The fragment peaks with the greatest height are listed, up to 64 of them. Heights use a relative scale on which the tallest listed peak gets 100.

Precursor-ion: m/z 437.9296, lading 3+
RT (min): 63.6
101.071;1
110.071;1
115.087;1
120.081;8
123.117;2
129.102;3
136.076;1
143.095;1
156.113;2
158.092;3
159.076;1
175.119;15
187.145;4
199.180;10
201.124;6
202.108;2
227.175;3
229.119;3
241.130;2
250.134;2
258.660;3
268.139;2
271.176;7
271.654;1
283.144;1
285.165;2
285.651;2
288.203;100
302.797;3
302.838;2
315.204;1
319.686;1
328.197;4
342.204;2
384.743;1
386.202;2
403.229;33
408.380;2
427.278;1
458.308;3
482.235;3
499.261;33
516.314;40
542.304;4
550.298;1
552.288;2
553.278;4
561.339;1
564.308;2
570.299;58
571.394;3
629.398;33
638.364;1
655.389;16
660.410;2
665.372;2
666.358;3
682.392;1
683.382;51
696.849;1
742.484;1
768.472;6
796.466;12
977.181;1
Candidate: QRVDALLIDLR (confidence 0.99)
Theoretical neutral mass: 1310.7670 Da
Intensity explained: 88%
Backbone bonds with an ion: 8 of 10
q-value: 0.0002
Protein: Mediator of RNA polymerase II transcription subunit 6 (Med6, Q921D4)
Residues: 175-185
Neutral mass: 1310.767 Da
Stretches of unproven order: Q1-R2, V3-D4
What each peak is:
101.071;1 <a1>
110.071;1 <none>
115.087;1 <none>
120.081;8 <none>
123.117;2 <none>
129.102;3 <none>
136.076;1 <none>
143.095;1 <none>
156.113;2 <none>
158.092;3 <y1-NH3>
159.076;1 <none>
175.119;15 <y1>
187.145;4 <none>
199.180;10 <internal LL-CO>
201.124;6 <internal ID-CO>
202.108;2 <none>
227.175;3 <internal LL>
229.119;3 <internal ID>
241.130;2 <b4-H2O 2+>
250.134;2 <b4 2+>
258.660;3 <y4 2+>
268.139;2 <b2-NH3>
271.176;7 <y2-NH3>
271.654;1 <none>
283.144;1 <none>
285.165;2 <b2>
285.651;2 <b5 2+>
288.203;100 <y2>
302.797;3 <none>
302.838;2 <none>
315.204;1 <y5 2+>
319.686;1 <none>
328.197;4 <none>
342.204;2 <internal LID>
384.743;1 <none>
386.202;2 <y3-NH3>
403.229;33 <y3>
408.380;2 <none>
427.278;1 <none>
458.308;3 <none>
482.235;3 <b4-NH3>
499.261;33 <b4>
516.314;40 <y4>
542.304;4 <a5>
550.298;1 <none>
552.288;2 <b5-H2O>
553.278;4 <none>
561.339;1 <none>
564.308;2 <none>
570.299;58 <b5>
571.394;3 <none>
629.398;33 <y5>
638.364;1 <none>
655.389;16 <a6>
660.410;2 <none>
665.372;2 <b6-H2O>
666.358;3 <b6-NH3>
682.392;1 <none>
683.382;51 <b6>
696.849;1 <none>
742.484;1 <y6>
768.472;6 <a7>
796.466;12 <b7>
977.181;1 <none>

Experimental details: Source organism: Mus musculus. The protease used was trypsin. Instrument and fragmentation method: Q Exactive HF-X, HCD.